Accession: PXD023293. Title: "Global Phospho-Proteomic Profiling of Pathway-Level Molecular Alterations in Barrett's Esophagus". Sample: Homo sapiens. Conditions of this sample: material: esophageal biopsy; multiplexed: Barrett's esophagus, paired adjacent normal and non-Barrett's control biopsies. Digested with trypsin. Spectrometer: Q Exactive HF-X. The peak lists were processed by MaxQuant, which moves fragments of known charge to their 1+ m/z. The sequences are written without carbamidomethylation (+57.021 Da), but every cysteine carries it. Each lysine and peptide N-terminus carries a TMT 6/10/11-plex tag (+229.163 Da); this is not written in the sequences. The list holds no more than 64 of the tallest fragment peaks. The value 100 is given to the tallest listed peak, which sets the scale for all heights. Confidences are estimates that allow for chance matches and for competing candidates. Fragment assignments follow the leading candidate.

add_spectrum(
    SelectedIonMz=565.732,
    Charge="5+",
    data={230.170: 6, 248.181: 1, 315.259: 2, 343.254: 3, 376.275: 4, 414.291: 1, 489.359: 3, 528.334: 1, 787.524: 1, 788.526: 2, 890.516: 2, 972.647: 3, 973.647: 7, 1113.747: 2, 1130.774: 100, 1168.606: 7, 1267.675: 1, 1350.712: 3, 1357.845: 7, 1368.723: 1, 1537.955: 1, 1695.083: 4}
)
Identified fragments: intact tag = 230.170 | y1 = 376.275 | y2 = 489.359 | b4 = 890.516 | b6 = 1168.606 | b7 = 1267.675 | b8-H2O = 1350.712 | y8 = 1357.845 | b8 = 1368.723
Interpretation: MKGDYDVTVPKVEGEIK [good, 90%]
Modified residues: only the fixed ones | Molecular formula: C116[13C]16H218N24[15N]4O36S | Source protein: Neuroblast differentiation-associated protein AHNAK (AHNAK, Q09666) | Taxon: Homo sapiens | Measured neutral mass: 2823.624 Da | Order not shown by the fragments: M1-D4, Y5-D6, P10-E15